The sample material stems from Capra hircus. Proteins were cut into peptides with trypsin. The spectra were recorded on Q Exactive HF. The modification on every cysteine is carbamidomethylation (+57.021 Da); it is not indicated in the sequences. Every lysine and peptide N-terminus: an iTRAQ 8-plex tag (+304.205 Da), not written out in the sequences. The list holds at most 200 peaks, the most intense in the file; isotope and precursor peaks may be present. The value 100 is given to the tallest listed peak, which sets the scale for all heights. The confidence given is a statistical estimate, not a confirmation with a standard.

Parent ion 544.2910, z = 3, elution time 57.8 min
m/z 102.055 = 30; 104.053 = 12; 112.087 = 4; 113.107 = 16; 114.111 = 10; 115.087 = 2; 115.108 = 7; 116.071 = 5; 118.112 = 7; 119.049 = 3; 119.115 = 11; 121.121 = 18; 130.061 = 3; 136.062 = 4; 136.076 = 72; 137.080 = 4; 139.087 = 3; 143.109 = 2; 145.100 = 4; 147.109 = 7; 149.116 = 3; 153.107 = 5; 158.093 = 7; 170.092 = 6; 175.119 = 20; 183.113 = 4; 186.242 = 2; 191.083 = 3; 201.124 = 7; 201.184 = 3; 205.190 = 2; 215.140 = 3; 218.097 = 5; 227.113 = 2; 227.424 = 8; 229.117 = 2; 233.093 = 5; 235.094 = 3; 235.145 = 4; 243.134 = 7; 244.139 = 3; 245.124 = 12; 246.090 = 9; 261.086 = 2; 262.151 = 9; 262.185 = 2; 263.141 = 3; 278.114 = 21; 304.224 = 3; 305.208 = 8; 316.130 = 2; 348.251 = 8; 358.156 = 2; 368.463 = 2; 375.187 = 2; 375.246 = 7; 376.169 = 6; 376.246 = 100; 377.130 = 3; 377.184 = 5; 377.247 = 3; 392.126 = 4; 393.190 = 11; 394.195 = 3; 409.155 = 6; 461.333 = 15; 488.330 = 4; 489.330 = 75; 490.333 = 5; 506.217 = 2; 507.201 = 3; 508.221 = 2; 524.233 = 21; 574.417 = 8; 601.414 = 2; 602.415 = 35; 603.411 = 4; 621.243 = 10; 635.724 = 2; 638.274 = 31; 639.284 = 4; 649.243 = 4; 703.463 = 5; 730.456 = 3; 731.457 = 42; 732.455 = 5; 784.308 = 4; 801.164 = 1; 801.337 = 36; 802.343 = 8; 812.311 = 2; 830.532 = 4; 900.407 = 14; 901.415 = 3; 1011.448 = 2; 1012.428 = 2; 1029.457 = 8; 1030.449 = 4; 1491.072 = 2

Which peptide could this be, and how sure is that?
ALLEVYNMMSR (0.99)

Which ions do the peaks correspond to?
102.055 (immonium E), 104.053 (immonium M), 112.087 (immonium R-NH3), 113.107 (reporter), 114.111 (reporter), 115.108 (reporter), 118.112 (reporter), 119.115 (reporter), 121.121 (reporter), 136.076 (immonium Y), 137.080 (immonium Y iso1), 158.093 (y1-NH3), 175.119 (y1), 201.124 (int EV-CO), 215.140 (int LE-CO), 218.097 (int NM-CO), 229.117 (int EV), 235.145 (int VY-CO), 243.134 (int LE), 244.139 (y2-H2O), 245.124 (y2-NH3), 246.090 (int NM), 262.151 (y2), 263.141 (int VY), 278.114 (int YN), 348.251 (a1), 375.187 (y3-H2O), 376.169 (y3-NH3), 376.246 (b1), 377.130 (int NMM), 377.184 (int VYN), 377.247 (b1 iso1), 393.190 (y3), 394.195 (y3 iso1), 409.155 (int YNM), 461.333 (a2), 489.330 (b2), 490.333 (b2 iso1), 506.217 (y4-H2O), 507.201 (y4-NH3), 508.221 (int VYNM), 524.233 (y4), 574.417 (a3), 602.415 (b3), 621.243 (y5-NH3), 638.274 (y5), 639.284 (y5 iso1), 703.463 (a4), 731.457 (b4), 732.455 (b4 iso1), 784.308 (y6-NH3), 801.337 (y6), 802.343 (y6 iso1), 830.532 (b5), 900.407 (y7), 901.415 (y7 iso1), 1011.448 (y8-H2O), 1012.428 (y8-NH3), 1029.457 (y8)

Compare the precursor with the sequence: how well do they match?
The mass error is -0.8 ppm, as the calculated m/z is 544.2915.

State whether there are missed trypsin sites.
No missed cleavages.

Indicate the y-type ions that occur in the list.
y1, y2, y3, y4, y5, y6, y7 and y8.

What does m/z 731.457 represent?
The signal at m/z 731.457 is annotated b4: the first 4 residues (ALLE), charge 1+.